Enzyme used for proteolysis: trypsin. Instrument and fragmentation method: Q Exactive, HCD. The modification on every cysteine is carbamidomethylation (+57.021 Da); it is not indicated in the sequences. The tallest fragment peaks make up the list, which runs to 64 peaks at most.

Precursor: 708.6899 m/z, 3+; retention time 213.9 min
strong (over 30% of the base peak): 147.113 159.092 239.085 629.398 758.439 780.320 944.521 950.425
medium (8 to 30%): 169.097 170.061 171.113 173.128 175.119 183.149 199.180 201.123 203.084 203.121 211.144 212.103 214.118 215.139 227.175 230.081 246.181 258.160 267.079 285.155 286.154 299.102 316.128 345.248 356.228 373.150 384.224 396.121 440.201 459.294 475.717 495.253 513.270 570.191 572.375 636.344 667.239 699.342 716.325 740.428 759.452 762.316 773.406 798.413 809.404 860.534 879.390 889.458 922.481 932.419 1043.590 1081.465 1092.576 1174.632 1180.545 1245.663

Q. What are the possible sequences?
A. YM(ox)N(deam)SGPIVAMVWEGLNVVK, probability 95%

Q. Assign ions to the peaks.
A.
ion	m/z
y1	147.11
y2	246.18
y3	345.25
y3^2	173.13
y4	459.29
y5	572.38
y6	629.40
y7	758.44
y8	944.52
y9	1043.59
y10	1174.63
y11	1245.66
b5	570.19
b6	667.24
b7	780.32
b8	879.39
b9	950.43
b10	1081.47
b11	1180.55
y7-H2O	740.43
b7-CH4SO	716.33
b7-H2O	762.32
b9-H2O	932.42
int. VA	171.11
int. PI-CO	183.15
int. AM	203.08
int. PI	211.14
int. NV	214.12
int. VW-CO	258.16
int. GLN	285.16
int. VW	286.15
int. WE	316.13
int. WEG	373.15
int. GLNV	384.22
W immonium	159.09

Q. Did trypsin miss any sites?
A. None were missed.

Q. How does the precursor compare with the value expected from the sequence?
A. The m/z calculates to 708.6883, so the error is +2.2 ppm.